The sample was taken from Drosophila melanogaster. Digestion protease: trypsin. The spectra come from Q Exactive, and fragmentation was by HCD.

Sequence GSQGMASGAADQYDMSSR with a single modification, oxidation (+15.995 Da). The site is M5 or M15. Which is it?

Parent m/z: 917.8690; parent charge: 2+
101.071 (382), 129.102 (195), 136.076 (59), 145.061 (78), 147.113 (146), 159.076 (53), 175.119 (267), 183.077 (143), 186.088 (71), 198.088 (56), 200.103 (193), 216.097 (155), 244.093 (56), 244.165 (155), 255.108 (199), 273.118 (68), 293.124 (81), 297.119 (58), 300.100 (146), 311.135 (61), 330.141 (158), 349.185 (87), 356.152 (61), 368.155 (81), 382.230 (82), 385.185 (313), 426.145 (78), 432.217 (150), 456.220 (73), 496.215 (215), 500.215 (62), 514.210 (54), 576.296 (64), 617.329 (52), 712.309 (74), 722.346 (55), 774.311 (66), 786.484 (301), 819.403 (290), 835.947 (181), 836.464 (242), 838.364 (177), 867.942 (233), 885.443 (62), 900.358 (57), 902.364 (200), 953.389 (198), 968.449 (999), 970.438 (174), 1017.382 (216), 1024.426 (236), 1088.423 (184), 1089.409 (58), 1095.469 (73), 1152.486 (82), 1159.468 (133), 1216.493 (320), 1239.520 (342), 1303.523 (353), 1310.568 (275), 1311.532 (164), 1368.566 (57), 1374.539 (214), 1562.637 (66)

Result: site M15, GSQGMASGAADQYDM(ox)SSR. The modification must be on M15, not on M5, to fit y8+ at 1017.382, y11+ at 1216.493 and y12+ at 1303.523.

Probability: 99%
Peak identities: imm Q (101.071); imm Y (136.076); b2+ (145.061); y1+ (175.119); ASG-H2O internal (198.088); GAA internal (200.103); ASG internal (216.097); b3-H2O+ (255.108); b3+ (273.118); b4+ (330.141); y3+ (349.185); y4-CH4SO+ (432.217); y4+ (496.215); b6-H2O+ (514.210); y6+ (774.311); y7-CH4SO+ (838.364); y7+ (902.364); y8+ (1017.382); y9-CH4SO+ (1024.426); y9+ (1088.423); y10-CH4SO+ (1095.469); y11-CH4SO+ (1152.486); y10+ (1159.468); y11+ (1216.493); y12-CH4SO+ (1239.520); y12+ (1303.523); y13-CH4SO+ (1310.568); y13+ (1374.539); y15+ (1562.637)